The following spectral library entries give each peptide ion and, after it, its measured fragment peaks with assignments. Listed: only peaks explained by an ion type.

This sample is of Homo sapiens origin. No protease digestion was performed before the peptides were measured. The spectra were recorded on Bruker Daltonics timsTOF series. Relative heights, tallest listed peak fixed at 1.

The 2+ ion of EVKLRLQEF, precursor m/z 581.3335
277.113=0.041 (y2-H2O)
423.187=0.023 (y3)
516.810=0.104 (y8²⁺)
608.383=0.073 (b5-H2O)
626.394=0.056 (b5)
675.347=0.046 (y5-NH3)
692.367=0.238 (y5)
711.475=0.037 (a6)
721.469=0.092 (b6-H2O)
739.474=0.045 (b6)
805.451=0.684 (y6)
839.536=0.055 (a7)
849.525=0.196 (b7-H2O)
867.533=0.179 (b7)
916.518=0.071 (y7-NH3)
933.544=1.000 (y7)
978.558=0.201 (b8-H2O)
1032.606=0.019 (y8)
Probability correct: 0.99

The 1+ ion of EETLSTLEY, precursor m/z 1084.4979
311.119=0.073 (y2)
360.136=0.086 (b3)
424.202=0.072 (y3)
431.211=0.214 (ETLS internal)
445.230=0.061 (a4)
455.209=0.337 (b4-H2O)
473.220=0.278 (b4)
525.247=0.319 (y4)
532.261=0.073 (a5)
542.239=0.447 (b5-H2O)
560.251=0.247 (b5)
612.281=0.224 (y5)
633.302=0.079 (a6)
643.293=0.598 (b6-H2O)
661.295=0.381 (b6)
725.374=0.187 (y6)
756.370=1.000 (b7-H2O)
875.424=0.091 (a8)
885.414=0.405 (b8-H2O)
903.427=0.307 (b8)
Probability correct: 0.99